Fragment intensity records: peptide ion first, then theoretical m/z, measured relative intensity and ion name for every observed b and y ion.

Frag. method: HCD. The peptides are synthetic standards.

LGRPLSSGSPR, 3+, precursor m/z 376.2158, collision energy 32
136.589 2 y2^2
164.111 1 b3^2
171.113 1 b2
175.119 16 y1
180.106 1 y3^2
212.637 1 b4^2
252.132 1 y5^2
269.179 2 b5^2
272.172 21 y2
312.695 1 b6^2
327.214 16 b3
359.204 11 y3
400.717 5 y8^2
416.225 43 y4
424.267 9 b4
478.767 5 y9^2
503.257 43 y5
507.278 100 y10^2
537.351 15 b5
590.289 24 y6
624.383 5 b6
703.373 3 y7
711.415 1 b7
768.436 1 b8
800.426 16 y8

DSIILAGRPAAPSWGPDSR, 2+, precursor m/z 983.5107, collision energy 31
175.119 7 y1
262.151 100 y2
316.150 10 b3
429.234 13 b4
531.252 2 y5
542.318 2 b5
677.337 2 y13^2
826.478 12 b8
901.416 9 y8
925.997 42 y18^2
1065.605 3 b11
1140.543 20 y11
1492.791 2 b15
1704.870 6 b17

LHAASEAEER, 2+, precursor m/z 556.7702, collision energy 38
175.119 22 y1
251.150 100 b2
304.162 27 y2
322.187 26 b3
360.662 1 y6^2
393.224 2 b4
433.204 1 y3
480.257 1 b5
500.228 27 y9^2
504.241 13 y4
609.299 1 b6
633.284 4 y5
680.336 1 b7
720.316 15 y6
791.353 39 y7
809.379 1 b8
862.390 84 y8
999.449 2 y9

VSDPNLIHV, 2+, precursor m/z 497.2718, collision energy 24
118.086 14 y1
187.108 40 b2
255.145 17 y2
302.135 27 b3
346.708 35 y6^2
368.229 9 y3
404.222 28 y7^2
438.732 3 b8^2
447.738 4 y8^2
481.313 3 y4
595.356 4 y5
626.314 3 b6
692.409 100 y6
807.436 69 y7
876.457 13 b8
894.468 64 y8

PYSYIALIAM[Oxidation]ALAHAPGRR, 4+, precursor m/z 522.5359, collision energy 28
175.119 2 y1
261.123 3 b2
347.199 2 y6^2
365.866 2 y10^3
382.717 5 y7^2
389.545 15 y11^3
427.240 13 y12^3
439.259 12 y8^2
464.935 4 y13^3
474.778 23 y9^2
485.294 2 y4
488.614 3 y14^3
511.219 7 b4
548.296 39 y10^2
583.814 100 y11^2
609.673 4 y17^3
624.303 10 b5
640.356 41 y12^2
664.028 2 y18^3
695.340 34 b6
696.898 13 y13^2
732.417 11 y14^2
788.959 4 y15^2
808.424 29 b7
921.508 2 b8

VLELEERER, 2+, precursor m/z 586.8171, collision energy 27
175.119 84 y1
213.160 60 b2
295.156 30 y4^2
304.162 11 y2
342.202 43 b3
359.678 5 y5^2
416.220 100 y6^2
455.286 10 b4
460.263 43 y3
480.741 37 y7^2
499.761 2 b8^2
537.283 43 y8^2
584.329 15 b5
589.305 33 y4
713.372 10 b6
718.348 12 y5
869.473 8 b7
960.474 15 y7
998.515 50 b8
1073.559 2 y8

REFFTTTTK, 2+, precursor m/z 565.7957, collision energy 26
147.113 76 y1
248.160 94 y2
286.151 4 b2
341.171 2 b5^2
349.208 41 y3
433.219 31 b3
450.256 18 y4
551.304 10 y5
580.288 19 b4
681.336 34 b5
698.372 5 y6
782.383 48 b6
845.440 4 y7
883.431 100 b7
974.483 9 y8
984.479 97 b8

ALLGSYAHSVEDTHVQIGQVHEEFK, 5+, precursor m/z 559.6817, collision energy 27
147.113 15 y1
185.128 100 b2
294.181 42 y2
298.213 11 b3
345.166 12 y5^2
394.701 5 y6^2
423.224 5 y3
484.253 10 y12^3
487.241 7 y8^2
517.935 99 y13^3
543.783 7 y9^2
552.266 18 y4
556.278 3 y14^3
599.292 26 y15^3
607.812 15 y10^2
632.315 7 y16^3
657.346 28 y11^2
661.325 21 y17^3
707.012 41 y18^3
725.875 6 y12^2
730.691 18 y19^3
776.399 19 y13^2
785.045 14 y20^3
788.394 8 y6
814.056 24 y21^3
833.063 57 y22^3
833.913 4 y14^2
834.407 7 b23^3
898.434 13 y15^2
916.452 4 y7
947.968 8 y16^2
973.474 17 y8
991.484 13 y17^2
1060.014 4 y18^2
1086.558 9 y9
1214.616 5 y10

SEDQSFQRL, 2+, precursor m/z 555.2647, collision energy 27
132.102 3 y1
217.082 77 b2
282.169 1 y4^2
288.203 26 y2
332.109 27 b3
389.714 3 y6^2
416.262 29 y3
447.227 9 y7^2
460.167 12 b4
489.717 10 b8^2
511.749 2 y8^2
563.330 43 y4
650.362 97 y5
694.268 2 b6
778.421 36 y6
822.326 2 b7
893.448 100 y7
978.428 2 b8
1022.490 1 y8

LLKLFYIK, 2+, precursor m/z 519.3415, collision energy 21
147.113 35 y1
227.175 52 b2
260.197 13 y2
355.270 8 b3
406.257 95 y6^2
423.260 12 y3
462.799 28 y7^2
468.354 15 b4
570.329 29 y4
615.423 8 b5
683.413 54 y5
778.486 12 b6
811.508 100 y6
891.570 30 b7
924.592 12 y7

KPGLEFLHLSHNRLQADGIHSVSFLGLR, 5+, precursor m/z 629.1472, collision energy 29
175.119 18 y1
226.155 13 b2
288.203 2 y2
308.176 2 b8^3
345.224 21 y3
439.758 5 y8^2
458.309 20 y4
461.761 28 b8^2
508.288 29 y9^2
510.616 2 b13^3
518.303 8 b9^2
525.303 6 b5
561.819 5 b10^2
590.332 22 y16^3
593.341 24 y11^2
605.377 24 y5
628.346 10 y17^3
650.854 4 y12^2
653.018 12 b17^3
672.025 27 b18^3
672.372 37 b6
674.033 12 y18^3
692.409 100 y6
703.043 36 y19^3
709.720 25 b19^3
740.738 33 y20^3
750.402 31 y14^2
755.406 35 b20^3
765.420 10 b13^2
785.456 16 b7
786.424 23 y21^3
791.477 28 y7
878.509 40 y8
895.473 9 b24^3
1007.534 13 b18^2

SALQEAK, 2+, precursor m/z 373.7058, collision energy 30
147.113 21 y1
159.076 43 b2
218.150 34 y2
272.160 3 b3
294.671 11 y5^2
330.190 3 y6^2
347.193 28 y3
475.251 41 y4
588.335 100 y5
659.372 19 y6